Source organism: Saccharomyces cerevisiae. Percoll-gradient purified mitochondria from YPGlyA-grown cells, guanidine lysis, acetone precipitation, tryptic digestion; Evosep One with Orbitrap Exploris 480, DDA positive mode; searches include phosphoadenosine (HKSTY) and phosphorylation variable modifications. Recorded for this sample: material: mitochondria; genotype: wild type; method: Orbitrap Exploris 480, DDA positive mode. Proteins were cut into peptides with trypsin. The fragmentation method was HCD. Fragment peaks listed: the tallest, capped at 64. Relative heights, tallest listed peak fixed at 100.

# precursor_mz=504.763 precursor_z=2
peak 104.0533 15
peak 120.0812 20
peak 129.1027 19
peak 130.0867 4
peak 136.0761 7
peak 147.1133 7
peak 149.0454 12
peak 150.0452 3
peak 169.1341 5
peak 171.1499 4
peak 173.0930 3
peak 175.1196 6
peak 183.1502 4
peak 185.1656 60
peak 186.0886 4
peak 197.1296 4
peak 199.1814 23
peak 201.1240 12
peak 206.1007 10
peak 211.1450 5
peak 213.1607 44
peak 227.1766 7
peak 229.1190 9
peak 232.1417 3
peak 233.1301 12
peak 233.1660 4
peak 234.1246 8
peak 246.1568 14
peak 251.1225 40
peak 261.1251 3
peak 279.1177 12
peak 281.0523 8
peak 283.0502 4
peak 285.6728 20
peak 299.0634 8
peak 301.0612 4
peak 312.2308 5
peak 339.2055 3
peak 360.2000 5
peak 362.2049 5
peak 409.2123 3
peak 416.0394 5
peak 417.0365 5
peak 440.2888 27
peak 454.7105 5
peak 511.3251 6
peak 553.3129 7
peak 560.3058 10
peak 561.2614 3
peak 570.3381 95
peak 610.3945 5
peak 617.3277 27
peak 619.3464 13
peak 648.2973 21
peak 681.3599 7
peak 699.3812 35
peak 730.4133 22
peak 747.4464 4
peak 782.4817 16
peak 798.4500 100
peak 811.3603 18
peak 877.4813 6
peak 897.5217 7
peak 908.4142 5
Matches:
  MFLGPTGTGK	90%
Mods: none
Elemental formula: C45H73N11O13S
Bonds covered: 6 of 9
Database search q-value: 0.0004
Species: Saccharomyces cerevisiae
Specificity: one end was not made by the enzyme
Residues the ladder does not order: P5-T6, G7-G9
Peak identities: 104.0533 imm. M | 120.0812 imm. F | 129.1027 y1-H2O | 130.0867 y1-NH3 | 147.1133 y1 | 251.1225 a2 | 279.1177 b2 | 362.2049 y4 | 560.3058 y6 | 617.3277 y7 | 730.4133 y8 | 877.4813 y9